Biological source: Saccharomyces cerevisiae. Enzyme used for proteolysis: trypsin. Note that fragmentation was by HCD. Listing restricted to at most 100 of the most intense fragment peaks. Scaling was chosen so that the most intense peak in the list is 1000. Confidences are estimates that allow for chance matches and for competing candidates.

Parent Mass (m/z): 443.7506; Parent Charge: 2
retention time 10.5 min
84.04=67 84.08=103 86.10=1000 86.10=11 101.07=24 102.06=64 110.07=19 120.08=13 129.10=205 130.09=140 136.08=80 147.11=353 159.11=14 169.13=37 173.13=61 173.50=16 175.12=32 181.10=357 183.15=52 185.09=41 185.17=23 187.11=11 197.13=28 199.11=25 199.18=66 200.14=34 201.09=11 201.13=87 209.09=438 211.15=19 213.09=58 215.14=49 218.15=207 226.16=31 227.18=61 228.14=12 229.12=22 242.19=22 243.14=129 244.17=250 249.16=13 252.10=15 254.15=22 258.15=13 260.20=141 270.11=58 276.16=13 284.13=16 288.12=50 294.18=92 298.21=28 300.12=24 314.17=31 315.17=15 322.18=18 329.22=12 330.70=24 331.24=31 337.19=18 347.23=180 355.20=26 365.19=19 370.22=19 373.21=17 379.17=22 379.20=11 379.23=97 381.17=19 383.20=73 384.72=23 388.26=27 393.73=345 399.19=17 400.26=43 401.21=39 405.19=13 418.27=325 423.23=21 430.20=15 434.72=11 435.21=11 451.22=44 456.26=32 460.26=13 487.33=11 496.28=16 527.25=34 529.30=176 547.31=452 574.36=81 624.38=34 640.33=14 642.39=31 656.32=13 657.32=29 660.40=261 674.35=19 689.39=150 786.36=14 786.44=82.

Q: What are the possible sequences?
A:
- EPIEASIK | 99%

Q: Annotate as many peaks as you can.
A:
m/z 86.10: immonium L/I
m/z 547.31: y5
m/z 209.09: b2-H2O
m/z 147.11: y1
m/z 418.27: y4
m/z 660.40: y6
m/z 129.10: y1-H2O
m/z 347.23: y3
m/z 529.30: y5-H2O
m/z 260.20: y2
m/z 130.09: y1-NH3
m/z 243.14: internal IE
m/z 84.08: immonium K-NH3
m/z 379.23: y7++
m/z 201.13: y4-NH3++
m/z 84.04: immonium E-H2O
m/z 102.06: a1
m/z 270.11: internal EAS-H2O
m/z 183.15: internal PI-CO
m/z 288.12: internal EAS
m/z 215.14: internal IE-CO
m/z 451.22: b4-H2O
m/z 400.26: y4-H2O
m/z 401.21: internal IEAS
m/z 314.17: internal IEA
m/z 642.39: y6-H2O
m/z 199.11: a2
m/z 330.70: y6++
m/z 242.19: y2-H2O
m/z 211.15: internal PI
m/z 370.22: y7-H2O++
m/z 322.18: b3-H2O
m/z 329.22: y3-H2O
m/z 201.09: internal EA
Probably mixed in: VPDSVQLK, charge 2, m/z 443.26; its peaks: b2 197.13, y3 388.26, b4 399.19, y4 487.33, y5 574.36, y6 689.39, y7 786.44